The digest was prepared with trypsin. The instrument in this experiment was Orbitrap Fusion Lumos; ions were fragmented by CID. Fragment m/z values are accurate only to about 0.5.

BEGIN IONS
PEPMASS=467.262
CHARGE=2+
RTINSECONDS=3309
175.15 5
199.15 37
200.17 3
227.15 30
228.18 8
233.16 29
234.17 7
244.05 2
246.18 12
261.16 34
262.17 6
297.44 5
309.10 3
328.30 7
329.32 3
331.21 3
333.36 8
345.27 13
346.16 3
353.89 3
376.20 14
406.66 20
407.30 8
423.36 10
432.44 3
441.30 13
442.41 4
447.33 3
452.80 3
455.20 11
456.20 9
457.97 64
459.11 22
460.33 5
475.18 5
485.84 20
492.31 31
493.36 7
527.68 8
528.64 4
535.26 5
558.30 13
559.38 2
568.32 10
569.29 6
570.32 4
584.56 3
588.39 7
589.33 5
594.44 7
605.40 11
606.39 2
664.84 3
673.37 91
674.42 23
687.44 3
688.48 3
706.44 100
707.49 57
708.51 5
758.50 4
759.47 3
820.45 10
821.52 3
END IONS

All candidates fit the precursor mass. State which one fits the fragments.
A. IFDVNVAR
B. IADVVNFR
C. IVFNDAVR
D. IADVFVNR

Select A (IFDVNVAR).

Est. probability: 0.99
Labelled peaks: 175.15 = y1; 233.16 = a2; 246.18 = y2; 261.16 = b2; 345.27 = y3; 376.20 = b3; 441.30 = y4-H2O; 442.41 = y4-H2O M+1; 457.97 = prec-H2O^2; 475.18 = b4; 558.30 = y5; 559.38 = y5 M+1; 589.33 = b5; 673.37 = y6; 674.42 = y6 M+1; 820.45 = y7; 821.52 = y7 M+1